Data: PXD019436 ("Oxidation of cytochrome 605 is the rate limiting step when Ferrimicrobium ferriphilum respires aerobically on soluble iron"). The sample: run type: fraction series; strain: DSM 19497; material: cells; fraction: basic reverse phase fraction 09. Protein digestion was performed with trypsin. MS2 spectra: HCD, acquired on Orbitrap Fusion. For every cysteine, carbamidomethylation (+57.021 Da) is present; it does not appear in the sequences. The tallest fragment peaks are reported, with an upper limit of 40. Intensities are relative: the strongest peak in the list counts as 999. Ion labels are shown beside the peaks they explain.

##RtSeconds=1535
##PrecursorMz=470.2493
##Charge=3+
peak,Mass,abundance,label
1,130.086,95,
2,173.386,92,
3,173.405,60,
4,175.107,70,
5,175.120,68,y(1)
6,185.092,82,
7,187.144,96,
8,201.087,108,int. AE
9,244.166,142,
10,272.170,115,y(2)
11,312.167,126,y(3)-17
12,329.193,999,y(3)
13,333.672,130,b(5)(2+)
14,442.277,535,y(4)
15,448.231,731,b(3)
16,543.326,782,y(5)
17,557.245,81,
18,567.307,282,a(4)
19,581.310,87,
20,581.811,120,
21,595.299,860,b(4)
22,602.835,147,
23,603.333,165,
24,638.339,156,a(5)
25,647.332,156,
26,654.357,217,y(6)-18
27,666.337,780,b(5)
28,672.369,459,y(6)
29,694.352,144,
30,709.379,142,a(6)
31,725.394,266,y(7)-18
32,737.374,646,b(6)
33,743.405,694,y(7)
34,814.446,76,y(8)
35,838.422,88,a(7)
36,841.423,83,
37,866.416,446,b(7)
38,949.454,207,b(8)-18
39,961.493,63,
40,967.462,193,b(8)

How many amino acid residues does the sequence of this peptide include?
A total of 12 residues.

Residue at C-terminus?
That is arginine (R).

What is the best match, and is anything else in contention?
RYQFAAETIGPR (prob. 99%)

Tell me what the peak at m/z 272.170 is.
The m/z 272.170 peak is y(2), meaning the last 2 residues (PR), charge 1+.

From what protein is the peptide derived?
Bifunctional phosphoglucose/phosphomannose isomerase (FEAC_12120, A0A0D8FVD4), residues 275 to 286.

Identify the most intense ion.
At m/z 329.193: y(3), corresponding to the last 3 residues (GPR), charge 1+.